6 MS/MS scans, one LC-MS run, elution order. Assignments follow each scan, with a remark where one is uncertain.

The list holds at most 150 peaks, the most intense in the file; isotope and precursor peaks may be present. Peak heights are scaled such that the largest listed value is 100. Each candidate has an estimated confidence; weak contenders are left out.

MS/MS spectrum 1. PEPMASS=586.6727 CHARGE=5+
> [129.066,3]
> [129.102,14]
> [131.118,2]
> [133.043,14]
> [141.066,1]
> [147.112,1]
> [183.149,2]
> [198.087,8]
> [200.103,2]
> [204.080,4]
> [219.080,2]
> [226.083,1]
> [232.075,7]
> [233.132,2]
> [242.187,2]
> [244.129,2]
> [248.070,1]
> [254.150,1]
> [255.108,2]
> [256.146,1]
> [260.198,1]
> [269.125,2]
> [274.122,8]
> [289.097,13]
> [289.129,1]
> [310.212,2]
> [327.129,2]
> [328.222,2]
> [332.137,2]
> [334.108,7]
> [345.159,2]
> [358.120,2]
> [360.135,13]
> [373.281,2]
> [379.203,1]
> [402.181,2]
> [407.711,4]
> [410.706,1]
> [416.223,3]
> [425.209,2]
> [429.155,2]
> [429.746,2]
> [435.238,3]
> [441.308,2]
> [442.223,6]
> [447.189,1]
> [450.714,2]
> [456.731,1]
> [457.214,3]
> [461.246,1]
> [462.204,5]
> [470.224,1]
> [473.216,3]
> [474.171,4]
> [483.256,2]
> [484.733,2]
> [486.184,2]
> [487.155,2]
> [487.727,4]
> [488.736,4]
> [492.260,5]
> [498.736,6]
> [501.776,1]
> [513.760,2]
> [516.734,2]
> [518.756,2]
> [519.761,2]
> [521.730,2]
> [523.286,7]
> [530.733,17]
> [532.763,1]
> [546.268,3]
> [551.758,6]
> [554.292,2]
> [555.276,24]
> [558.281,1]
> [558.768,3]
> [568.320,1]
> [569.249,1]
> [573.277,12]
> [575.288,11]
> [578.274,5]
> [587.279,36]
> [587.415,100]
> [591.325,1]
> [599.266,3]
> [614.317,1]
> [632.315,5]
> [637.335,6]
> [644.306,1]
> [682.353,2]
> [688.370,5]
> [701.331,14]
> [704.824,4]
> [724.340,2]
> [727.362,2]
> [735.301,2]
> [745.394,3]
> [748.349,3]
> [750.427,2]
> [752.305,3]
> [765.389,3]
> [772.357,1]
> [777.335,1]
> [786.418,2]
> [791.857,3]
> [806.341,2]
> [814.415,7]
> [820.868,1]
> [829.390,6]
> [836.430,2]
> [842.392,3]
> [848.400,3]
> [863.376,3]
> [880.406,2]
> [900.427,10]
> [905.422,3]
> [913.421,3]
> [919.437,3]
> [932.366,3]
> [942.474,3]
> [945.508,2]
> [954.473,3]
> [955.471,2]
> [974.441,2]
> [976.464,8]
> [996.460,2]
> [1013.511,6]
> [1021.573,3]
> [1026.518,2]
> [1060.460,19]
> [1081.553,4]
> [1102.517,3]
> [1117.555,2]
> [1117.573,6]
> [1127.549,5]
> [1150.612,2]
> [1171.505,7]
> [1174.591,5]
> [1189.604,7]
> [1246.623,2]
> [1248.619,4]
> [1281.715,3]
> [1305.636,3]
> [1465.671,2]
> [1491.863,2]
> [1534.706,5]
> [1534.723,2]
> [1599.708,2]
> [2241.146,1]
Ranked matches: unidentified
Neutral mass: 2928.327 Da

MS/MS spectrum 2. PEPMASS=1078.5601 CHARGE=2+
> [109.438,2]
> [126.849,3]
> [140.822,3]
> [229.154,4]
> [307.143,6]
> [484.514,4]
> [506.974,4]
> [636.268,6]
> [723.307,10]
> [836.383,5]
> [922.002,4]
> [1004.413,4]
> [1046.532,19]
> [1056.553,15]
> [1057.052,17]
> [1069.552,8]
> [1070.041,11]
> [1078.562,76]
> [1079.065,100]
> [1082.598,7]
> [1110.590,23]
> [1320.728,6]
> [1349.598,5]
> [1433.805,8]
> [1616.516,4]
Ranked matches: {"TPDRLQQASLPLLSNTNC[Carbamidomethyl]K": "90%"}
Formula: C90H154N28O31S | Neutral mass: 2155.106 Da | Cleavage: one end was not made by the enzyme
Peaks accounted for: precursor 2+ M+1 at 1079.07, precursor 2+ at 1078.56, b(10) at 1110.59, y(9) at 1046.53, precursor-NH3 2+ at 1070.04, y(6) at 723.31, precursor-H2O 2+ at 1069.55, b(13) at 1433.81, a(10) at 1082.60, b(12) at 1320.73, y(5) at 636.27, y(2) at 307.14, y(7) at 836.38, y(16) 2+ at 922.00

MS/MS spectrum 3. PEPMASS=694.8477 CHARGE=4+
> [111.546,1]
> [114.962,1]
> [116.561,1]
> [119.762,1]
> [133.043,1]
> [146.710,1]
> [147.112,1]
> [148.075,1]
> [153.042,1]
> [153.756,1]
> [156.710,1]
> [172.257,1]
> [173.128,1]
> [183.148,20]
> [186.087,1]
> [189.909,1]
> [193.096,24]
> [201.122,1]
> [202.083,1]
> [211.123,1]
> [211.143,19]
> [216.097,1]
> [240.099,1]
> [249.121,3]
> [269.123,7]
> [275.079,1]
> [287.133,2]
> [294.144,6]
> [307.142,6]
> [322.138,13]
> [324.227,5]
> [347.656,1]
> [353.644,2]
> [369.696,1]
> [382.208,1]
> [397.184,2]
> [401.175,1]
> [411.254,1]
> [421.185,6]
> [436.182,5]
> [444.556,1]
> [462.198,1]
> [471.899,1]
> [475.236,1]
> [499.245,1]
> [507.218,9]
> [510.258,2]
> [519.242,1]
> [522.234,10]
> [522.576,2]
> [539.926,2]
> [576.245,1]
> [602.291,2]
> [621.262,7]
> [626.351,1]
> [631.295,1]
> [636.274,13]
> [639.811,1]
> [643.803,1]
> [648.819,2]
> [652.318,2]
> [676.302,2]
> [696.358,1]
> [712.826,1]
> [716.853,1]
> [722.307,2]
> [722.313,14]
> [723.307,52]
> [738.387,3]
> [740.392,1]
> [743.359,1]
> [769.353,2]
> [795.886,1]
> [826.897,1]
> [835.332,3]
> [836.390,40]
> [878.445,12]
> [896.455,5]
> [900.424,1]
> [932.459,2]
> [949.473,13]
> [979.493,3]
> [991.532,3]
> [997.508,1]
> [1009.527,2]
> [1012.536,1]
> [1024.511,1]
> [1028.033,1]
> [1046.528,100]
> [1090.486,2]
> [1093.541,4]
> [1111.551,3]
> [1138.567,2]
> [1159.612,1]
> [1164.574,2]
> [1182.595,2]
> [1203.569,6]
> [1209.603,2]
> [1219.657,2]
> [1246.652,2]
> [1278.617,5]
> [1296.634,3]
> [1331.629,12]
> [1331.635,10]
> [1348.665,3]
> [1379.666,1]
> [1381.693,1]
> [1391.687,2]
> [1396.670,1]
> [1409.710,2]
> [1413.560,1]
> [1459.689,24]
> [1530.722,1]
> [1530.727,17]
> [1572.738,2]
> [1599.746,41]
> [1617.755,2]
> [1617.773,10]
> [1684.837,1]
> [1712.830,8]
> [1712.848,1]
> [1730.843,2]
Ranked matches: {"[Carbamidomethyl]-YTNANTPDRLQQASLPLLSNTNC[Carbamidomethyl]K": "70%"}
Neutral mass: 2775.362 Da
Peaks accounted for: y(9) at 1046.53, y(6) at 723.31, b(14)-H2O at 1599.75, y(7) at 836.39, a(1) at 193.10, b(12) at 1459.69, int(LP-CO) at 183.15, int(LP) at 211.14, b(13) at 1530.73, b(6) at 722.31, y(8) at 949.47, y(5) at 636.27, b(2) at 322.14, y(4) at 522.23, b(11) at 1331.64, b(4) at 507.22, b(15)-H2O at 1712.83, int(TNA-H2O) at 269.12, b(5) at 621.26, y(2) at 307.14, a(2) at 294.14, b(10) at 1203.57, y(3) at 421.19, int(LPL) at 324.23, b(3) at 436.18, int(PDRLQQ) at 738.39, b(15) at 1730.84, b(14) at 1617.76, int(TNA) at 287.13, y(11) at 1246.65, b(9) at 1090.49, b(10) 2+ at 602.29, y(6)-NH3 2+ at 353.64, int(PLLSNT) at 626.35, int(SL) at 201.12, int(NA) at 186.09, int(TNAN) at 401.18, y(10) at 1159.61, int(SL-CO) at 173.13, y(18) 2+ at 1028.03, int(TN) at 216.10, y(1) at 147.11, int(SN) at 202.08, int(NC[Carbamidomethyl]) at 275.08, y(8) 2+ at 475.24, immonium C(cam) at 133.04

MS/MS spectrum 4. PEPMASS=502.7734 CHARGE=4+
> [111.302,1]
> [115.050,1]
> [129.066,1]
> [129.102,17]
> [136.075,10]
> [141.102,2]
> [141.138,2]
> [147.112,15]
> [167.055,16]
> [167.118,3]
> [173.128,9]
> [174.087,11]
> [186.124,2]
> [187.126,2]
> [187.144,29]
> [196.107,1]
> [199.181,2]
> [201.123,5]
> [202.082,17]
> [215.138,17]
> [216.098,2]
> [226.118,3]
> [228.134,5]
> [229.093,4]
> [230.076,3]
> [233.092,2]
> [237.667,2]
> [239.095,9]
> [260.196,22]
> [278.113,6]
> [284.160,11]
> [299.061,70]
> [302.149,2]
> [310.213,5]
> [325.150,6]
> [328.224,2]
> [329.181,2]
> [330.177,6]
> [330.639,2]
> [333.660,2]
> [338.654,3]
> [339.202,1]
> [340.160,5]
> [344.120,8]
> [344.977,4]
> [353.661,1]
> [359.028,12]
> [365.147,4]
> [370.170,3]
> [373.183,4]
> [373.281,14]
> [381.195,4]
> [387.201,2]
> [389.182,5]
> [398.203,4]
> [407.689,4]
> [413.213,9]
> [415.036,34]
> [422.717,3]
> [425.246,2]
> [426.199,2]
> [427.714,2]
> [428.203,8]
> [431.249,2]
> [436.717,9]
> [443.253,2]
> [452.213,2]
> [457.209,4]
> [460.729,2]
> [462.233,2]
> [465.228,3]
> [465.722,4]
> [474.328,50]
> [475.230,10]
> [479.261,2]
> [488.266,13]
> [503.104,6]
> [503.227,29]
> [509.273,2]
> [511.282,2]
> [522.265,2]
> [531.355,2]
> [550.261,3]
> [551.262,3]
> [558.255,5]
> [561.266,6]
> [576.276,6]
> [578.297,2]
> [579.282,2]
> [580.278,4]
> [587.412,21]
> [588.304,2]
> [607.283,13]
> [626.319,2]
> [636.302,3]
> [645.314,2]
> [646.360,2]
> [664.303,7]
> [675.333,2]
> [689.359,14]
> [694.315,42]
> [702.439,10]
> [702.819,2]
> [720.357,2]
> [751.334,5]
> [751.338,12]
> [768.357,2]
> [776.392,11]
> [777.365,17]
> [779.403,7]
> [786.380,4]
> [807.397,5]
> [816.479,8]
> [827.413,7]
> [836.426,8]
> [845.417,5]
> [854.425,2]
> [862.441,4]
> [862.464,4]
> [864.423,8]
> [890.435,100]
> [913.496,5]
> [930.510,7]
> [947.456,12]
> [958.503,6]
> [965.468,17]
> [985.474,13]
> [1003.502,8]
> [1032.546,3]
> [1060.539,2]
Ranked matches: {"NSK[Carbamidomethyl]YNSLTINNDITLLK": "55%", "[Carbamidomethyl]-NSKYNSLTINNDITLLK": "15%"}
Neutral mass: 2007.064 Da
Peaks accounted for for the first candidate: y(4) at 474.33, y(3) 2+ at 187.14, y(2) at 260.20, y(5) at 587.41, b(2) at 202.08, y(1)-H2O at 129.10, b(8) at 965.47, y(1) at 147.11, y(3) at 373.28, b(8)-H2O at 947.46, b(6) at 751.34, a(2) at 174.09, y(6) at 702.44, immonium Y at 136.08, a(7) at 836.43, int(NND) at 344.12, y(7) at 816.48, b(7) at 864.42, b(5) at 664.30, int(LTI-H2O) at 310.21, y(8)-NH3 at 913.50, int(YNS) at 365.15, b(4) at 550.26, b(3)-NH3 at 370.17, y(4) 2+ at 237.67, b(9)-H2O at 1060.54, b(12)-NH3 2+ at 702.82, int(LTI) at 328.22, int(TIN) at 329.18, b(3) at 387.20, a(4) at 522.27, b(11)-NH3 2+ at 645.31

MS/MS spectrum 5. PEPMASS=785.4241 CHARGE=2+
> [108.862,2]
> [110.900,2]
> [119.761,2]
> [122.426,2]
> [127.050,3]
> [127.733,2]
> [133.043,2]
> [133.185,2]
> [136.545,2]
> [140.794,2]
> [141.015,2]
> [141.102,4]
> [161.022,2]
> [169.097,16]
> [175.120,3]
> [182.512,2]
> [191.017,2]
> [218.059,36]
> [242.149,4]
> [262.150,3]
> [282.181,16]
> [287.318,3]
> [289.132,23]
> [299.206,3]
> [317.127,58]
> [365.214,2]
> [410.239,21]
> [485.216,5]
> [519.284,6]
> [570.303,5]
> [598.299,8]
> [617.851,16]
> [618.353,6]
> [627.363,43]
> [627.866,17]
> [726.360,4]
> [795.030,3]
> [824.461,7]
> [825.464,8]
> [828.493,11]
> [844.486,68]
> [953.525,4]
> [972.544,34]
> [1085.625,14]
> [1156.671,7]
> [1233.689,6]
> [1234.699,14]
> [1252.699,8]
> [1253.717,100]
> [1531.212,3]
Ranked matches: {"C[Carbamidomethyl]GVPAIQP[Oxidation]VLSGLSR": "70%"}
Neutral mass: 1568.834 Da
Peaks accounted for: y(12) at 1253.72, y(8) at 844.49, b(3) at 317.13, y(12) 2+ at 627.36, b(2) at 218.06, y(9) at 972.54, a(3) at 289.13, int(PAIQ) at 410.24, y(12) 2+ M+1 at 627.87, int(PA) at 169.10, int(PAI) at 282.18, y(10) at 1085.63, b(6) at 598.30, y(11) at 1156.67, y(5) at 519.28, b(5) at 485.22, a(6) at 570.30, int(PA-CO) at 141.10, b(7) at 726.36, int(IQ) at 242.15, y(1) at 175.12, y(2) at 262.15, a(1) at 133.04

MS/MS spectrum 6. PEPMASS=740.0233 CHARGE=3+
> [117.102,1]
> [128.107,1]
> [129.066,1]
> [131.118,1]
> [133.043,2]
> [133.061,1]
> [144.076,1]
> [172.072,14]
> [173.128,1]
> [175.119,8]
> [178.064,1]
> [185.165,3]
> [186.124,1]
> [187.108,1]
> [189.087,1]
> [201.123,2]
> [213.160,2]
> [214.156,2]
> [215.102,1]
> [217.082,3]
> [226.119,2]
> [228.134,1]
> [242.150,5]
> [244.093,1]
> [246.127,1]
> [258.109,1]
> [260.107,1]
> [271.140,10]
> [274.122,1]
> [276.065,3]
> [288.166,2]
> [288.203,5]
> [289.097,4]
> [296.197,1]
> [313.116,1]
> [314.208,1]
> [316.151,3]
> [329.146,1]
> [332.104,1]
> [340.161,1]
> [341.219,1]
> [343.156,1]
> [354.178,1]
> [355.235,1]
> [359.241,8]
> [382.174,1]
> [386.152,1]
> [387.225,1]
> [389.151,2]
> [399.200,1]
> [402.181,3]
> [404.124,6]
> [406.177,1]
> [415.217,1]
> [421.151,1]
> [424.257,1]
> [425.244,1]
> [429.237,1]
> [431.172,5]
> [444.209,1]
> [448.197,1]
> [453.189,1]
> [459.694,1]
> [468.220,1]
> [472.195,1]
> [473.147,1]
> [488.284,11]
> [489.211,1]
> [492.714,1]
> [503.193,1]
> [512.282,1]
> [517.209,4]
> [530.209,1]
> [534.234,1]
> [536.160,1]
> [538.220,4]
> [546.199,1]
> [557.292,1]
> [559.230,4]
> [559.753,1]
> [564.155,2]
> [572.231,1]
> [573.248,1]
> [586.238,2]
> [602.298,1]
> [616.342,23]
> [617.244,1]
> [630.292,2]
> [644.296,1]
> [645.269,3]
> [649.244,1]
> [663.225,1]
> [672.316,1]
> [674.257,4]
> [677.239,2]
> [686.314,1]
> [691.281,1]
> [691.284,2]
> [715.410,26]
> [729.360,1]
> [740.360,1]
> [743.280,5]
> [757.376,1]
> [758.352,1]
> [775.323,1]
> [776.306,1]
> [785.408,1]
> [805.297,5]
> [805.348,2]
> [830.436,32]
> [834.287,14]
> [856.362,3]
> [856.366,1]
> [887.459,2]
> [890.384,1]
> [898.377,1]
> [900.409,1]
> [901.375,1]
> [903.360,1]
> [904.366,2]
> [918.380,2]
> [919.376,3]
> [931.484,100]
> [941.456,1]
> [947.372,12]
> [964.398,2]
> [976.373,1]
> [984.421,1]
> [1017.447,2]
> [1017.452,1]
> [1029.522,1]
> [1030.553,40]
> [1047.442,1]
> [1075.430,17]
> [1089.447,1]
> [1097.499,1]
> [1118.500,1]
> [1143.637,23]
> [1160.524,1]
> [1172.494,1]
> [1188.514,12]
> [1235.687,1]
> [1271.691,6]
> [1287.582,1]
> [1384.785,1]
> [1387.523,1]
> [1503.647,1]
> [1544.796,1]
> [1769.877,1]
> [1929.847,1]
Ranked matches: {"GNVC[Carbamidomethyl]QDC[Carbamidomethyl]IQLVTDVQEALR": "99%"}
Formula: C90H152N28O33S2 | Neutral mass: 2217.048 Da | Cleavage: one end was not made by the enzyme
Peaks accounted for: y(8) at 931.48, y(9) at 1030.55, y(7) at 830.44, y(6) at 715.41, y(10) at 1143.64, y(5) at 616.34, b(9) at 1075.43, b(7) at 834.29, b(2) at 172.07, b(10) at 1188.51, b(8) at 947.37, y(4) at 488.28, b(3) at 271.14, y(1) at 175.12, y(3) at 359.24, y(11) at 1271.69, int(C[Carbamidomethyl]QD) at 404.12, int(IQ) at 242.15, y(2) at 288.20, b(4) at 431.17, b(5) at 559.23, int(QDC[Carbamidomethyl]I) at 517.21, b(6) at 674.26, int(C[Carbamidomethyl]Q) at 289.10, int(TD) at 217.08, int(LV-CO) at 185.17, a(8) at 919.38, int(VTD) at 316.15, int(C[Carbamidomethyl]IQ) at 402.18, int(DC[Carbamidomethyl]) at 276.07, immonium C(cam) at 133.04, int(C[Carbamidomethyl]QDC[Carbamidomethyl]) at 564.16, int(IQ-CO) at 214.16, int(DC[Carbamidomethyl]I) at 389.15, int(LV) at 213.16, int(VT) at 201.12, int(VC[Carbamidomethyl]) at 260.11, int(VT-CO) at 173.13, int(VQ) at 228.13, int(C[Carbamidomethyl]I-CO) at 246.13, int(VC[Carbamidomethyl]QD) at 503.19, b(11) at 1287.58, int(QLV) at 341.22, int(DV-CO) at 187.11, int(QE) at 258.11, int(TDVQ) at 444.21, int(C[Carbamidomethyl]I) at 274.12, int(TD-CO) at 189.09, a(9) at 1047.44, int(LVT-H2O) at 296.20, y(12) at 1384.79, int(IQL) at 355.24, int(QEA) at 329.15, a(10) at 1160.52, y(15)-H2O at 1769.88, int(LVTD) at 429.24, int(LVT) at 314.21, int(QD) at 244.09, int(VTDV) at 415.22, int(DV) at 215.10, b(13) at 1503.65, a(2) at 144.08

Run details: Peptides were generated by digestion with trypsin. Method used for fragmentation: HCD.